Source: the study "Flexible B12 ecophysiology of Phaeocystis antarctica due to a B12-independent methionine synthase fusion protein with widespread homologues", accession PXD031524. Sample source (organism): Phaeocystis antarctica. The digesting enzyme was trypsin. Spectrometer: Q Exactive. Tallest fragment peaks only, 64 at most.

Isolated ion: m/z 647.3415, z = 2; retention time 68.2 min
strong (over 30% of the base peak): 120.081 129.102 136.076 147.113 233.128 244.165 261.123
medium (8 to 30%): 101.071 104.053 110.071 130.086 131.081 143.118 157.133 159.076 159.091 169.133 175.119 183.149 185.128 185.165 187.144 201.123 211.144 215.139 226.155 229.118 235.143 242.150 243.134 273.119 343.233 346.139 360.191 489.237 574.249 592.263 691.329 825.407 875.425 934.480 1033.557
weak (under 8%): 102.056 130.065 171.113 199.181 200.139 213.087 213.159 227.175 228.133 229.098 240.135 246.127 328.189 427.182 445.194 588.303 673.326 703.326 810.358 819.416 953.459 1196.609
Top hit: PYVEVDTFVPK
Confidence: 99%
Competing matches: n/a
Modified residues: none
Theoretical neutral mass: 1292.6653 Da
Matched intensity: 60%
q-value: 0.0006
From protein: Uncharacterized protein (PANT1444_LOCUS4317, A0A7S0E5Z5)
Residues: 80-90
Taxon: Phaeocystis antarctica
Neutral mass: 1292.668 Da
Peak labels: {"102.056": "immonium E", "120.081": "immonium F", "129.102": "y1-H2O", "130.086": "y1-NH3", "136.076": "immonium Y", "147.113": "y1", "201.123": "int. VE-CO", "226.155": "y2-H2O", "229.118": "int. VE", "233.128": "a2", "244.165": "y2", "261.123": "b2", "328.189": "int. VEV", "343.233": "y3", "360.191": "b3", "445.194": "int. EVDT", "489.237": "b4", "588.303": "b5", "703.326": "b6", "934.480": "y8", "1033.557": "y9", "1196.609": "y10"}